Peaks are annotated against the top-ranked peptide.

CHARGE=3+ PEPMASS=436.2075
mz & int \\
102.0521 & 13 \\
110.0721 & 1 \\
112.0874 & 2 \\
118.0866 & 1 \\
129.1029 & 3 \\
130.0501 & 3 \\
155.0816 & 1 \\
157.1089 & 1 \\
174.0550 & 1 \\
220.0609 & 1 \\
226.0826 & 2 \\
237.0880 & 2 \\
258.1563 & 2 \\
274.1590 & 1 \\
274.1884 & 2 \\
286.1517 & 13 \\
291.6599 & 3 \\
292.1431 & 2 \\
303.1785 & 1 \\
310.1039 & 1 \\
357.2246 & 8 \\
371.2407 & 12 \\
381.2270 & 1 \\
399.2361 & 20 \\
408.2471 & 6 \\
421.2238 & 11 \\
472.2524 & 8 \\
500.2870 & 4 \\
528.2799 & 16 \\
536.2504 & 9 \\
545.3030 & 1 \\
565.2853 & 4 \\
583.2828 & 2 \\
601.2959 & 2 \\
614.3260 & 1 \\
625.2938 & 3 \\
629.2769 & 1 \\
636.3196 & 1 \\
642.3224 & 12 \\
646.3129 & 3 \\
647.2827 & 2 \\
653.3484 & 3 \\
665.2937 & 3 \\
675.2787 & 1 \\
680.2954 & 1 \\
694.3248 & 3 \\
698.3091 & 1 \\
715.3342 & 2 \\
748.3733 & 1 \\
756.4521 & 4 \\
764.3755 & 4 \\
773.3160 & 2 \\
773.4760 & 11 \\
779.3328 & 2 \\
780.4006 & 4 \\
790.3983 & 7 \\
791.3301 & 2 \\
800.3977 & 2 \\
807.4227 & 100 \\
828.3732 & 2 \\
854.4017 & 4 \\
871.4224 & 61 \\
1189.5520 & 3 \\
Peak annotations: y1 (118.0866), y2 (274.1884), y3 (421.2238), y4 (536.2504), y5 (665.2937), y6 (779.3328), b2 (286.1517), b3 (399.2361), b4 (528.2799), b5 (642.3224), y3-CH4SO (357.2246), y4-CH4SO (472.2524), y5-CH4SO (601.2959), y5-H2O (647.2827), y6-CH4SO (715.3342), b3-H2O (381.2270), b5-NH3 (625.2938), a2 (258.1563), a3 (371.2407), a4 (500.2870), a5 (614.3260), immonium R-NH3 (112.0874)
Proposed peptide: REIENEDM[Oxidation]RV
Reliability: 99%
Theoretical neutral mass: 1305.5983 Da
Mass error: +1.8 ppm
Share of listed intensity explained: 34%
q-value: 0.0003
Protein match: Protein diaphanous homolog 1 (DIAPH1, O60610)
Residues: 351-360
Protein's organism: Homo sapiens

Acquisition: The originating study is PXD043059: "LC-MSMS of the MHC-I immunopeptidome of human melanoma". The sample comes from Homo sapiens. Recorded for this sample: extract: MHC class I immunoprecipitated peptides. No protease was used to prepare these peptides. Acquired on orbitrap.